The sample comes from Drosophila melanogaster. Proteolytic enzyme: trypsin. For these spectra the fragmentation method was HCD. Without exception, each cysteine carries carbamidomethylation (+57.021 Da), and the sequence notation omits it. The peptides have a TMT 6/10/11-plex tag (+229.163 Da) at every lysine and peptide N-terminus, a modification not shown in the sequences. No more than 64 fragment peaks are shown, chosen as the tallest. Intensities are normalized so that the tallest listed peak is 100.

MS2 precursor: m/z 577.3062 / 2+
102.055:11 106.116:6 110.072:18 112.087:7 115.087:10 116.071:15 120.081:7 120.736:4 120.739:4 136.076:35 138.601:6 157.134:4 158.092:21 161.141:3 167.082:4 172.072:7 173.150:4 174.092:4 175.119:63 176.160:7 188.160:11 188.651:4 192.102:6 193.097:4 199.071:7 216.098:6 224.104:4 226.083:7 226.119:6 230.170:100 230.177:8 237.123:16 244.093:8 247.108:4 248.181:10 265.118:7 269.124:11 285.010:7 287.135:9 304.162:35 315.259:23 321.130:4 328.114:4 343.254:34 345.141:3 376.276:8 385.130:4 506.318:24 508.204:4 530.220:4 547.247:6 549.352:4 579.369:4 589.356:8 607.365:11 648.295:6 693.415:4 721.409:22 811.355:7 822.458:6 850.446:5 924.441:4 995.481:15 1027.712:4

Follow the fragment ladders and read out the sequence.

The precursor m/z of 577.3062 at charge 2+ translates to a neutral mass of 1152.598 Da.

y ions, from the C-terminus, starting at water plus a proton (19.018):
y1 175.119: +156.101 = R
y2 304.162: +129.043 = E
y4 547.247: +243.085 = possibly D + Q, or E + N, or G + W
y5 648.295: +101.048 = T
y6 811.355: +163.060 = Y
MH+ minus the last y ion: 342.25 = L/I with the terminal +229.16

Stepping through the b ions from the N-terminus, beginning from a proton (1.007):
b1 343.254: +342.247 = L/I with the terminal +229.16
b2 506.318: +163.064 = Y
b3 607.365: +101.047 = T
b4 721.409: +114.044 = N
b5 850.446: +129.037 = E
MH+ - H2O - last b ion: 285.15 = possibly E + R, or V + W

The spectrum is assigned to IYTNEER, calculated mass 1152.598 Da. Caveat: nothing in these steps tells L from I.

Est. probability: 99%
Labelled peaks: immonium E (102.06) | immonium R-NH3 (112.09) | immonium Y (136.08) | y1-NH3+ (158.09) | y1+ (175.12) | internal-TN (216.10) | internal-NE-H2O (226.08) | cleaved tag (230.17) | internal-NE (244.09) | y4-H2O++ (265.12) | y2-NH3+ (287.14) | y2+ (304.16) | a1+ (315.26) | b1+ (343.25) | internal-TNE (345.14) | b2+ (506.32) | internal-YTNE (508.20) | y4-NH3+ (530.22) | y4+ (547.25) | a3+ (579.37) | b3-H2O+ (589.36) | b3+ (607.37) | y5+ (648.30) | a4+ (693.42) | b4+ (721.41) | y6+ (811.36) | a5+ (822.46) | b5+ (850.45)